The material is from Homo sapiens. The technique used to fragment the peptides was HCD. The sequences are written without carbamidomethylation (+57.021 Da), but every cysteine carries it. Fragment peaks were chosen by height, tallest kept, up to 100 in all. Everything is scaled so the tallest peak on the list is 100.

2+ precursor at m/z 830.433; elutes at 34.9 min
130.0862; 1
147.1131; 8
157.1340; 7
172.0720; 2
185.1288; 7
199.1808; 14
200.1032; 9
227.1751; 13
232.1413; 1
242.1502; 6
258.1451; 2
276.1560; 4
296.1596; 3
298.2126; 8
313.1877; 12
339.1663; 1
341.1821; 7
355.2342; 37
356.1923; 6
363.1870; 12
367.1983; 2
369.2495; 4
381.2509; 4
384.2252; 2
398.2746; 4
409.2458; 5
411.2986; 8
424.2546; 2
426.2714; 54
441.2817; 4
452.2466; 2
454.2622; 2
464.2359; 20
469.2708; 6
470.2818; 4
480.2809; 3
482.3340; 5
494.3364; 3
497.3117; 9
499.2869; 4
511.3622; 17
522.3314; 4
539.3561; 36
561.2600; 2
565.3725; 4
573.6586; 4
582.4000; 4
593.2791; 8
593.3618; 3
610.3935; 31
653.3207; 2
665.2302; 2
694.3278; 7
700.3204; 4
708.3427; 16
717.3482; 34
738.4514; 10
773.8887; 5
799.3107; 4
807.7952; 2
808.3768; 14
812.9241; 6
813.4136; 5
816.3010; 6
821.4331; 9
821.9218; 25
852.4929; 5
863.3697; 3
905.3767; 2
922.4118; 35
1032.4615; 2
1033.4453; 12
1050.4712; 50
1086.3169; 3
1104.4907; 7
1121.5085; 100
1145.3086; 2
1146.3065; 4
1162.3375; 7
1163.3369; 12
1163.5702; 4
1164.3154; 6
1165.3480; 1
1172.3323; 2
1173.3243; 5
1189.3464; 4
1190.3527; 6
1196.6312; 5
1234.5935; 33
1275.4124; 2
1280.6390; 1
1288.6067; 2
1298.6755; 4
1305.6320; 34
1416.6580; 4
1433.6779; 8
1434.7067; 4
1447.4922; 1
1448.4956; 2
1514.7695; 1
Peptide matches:
1. LLQALAQNNTETSEK - very strong
Mods: none
Chemical formula: C69H118N20O27
Bonds covered: 14 of 14
Species: Homo sapiens
Observed mass: 1658.851 Da
Order not fixed by the main ion series: none
Annotated peaks: y1 (147.1131); y2 (276.1560); y3 (363.1870); y4 (464.2359); y5 (593.2791); y6 (694.3278); y7 (808.3768); y8 (922.4118); y9 (1050.4712); y10 (1121.5085); y10(2+) (561.2600); y11 (1234.5935); y12 (1305.6320); y12(2+) (653.3207); y13 (1433.6779); y13(2+) (717.3482); y14(2+) (773.8887); b2 (227.1751); b3 (355.2342); b4 (426.2714); b5 (539.3561); b6 (610.3935); b7 (738.4514); b8 (852.4929); b11 (1196.6312); y1-NH3 (130.0862); y2-H2O (258.1451); y9-H2O (1032.4615); y9-NH3 (1033.4453); y10-NH3 (1104.4907); y12-NH3 (1288.6067); y13-NH3 (1416.6580); y13-H2O(2+) (708.3427); b4-NH3 (409.2458); b5-NH3 (522.3314); b6-NH3 (593.3618); b12-NH3 (1280.6390); a2 (199.1808); a4 (398.2746); a5 (511.3622); a6 (582.4000); parent-H2O(2+) (821.4331); parent-NH3(2+) (821.9218); internal AL-CO (157.1340); internal AL (185.1288); internal QA (200.1032); internal LQ (242.1502); internal LQA (313.1877); internal QALA (384.2252)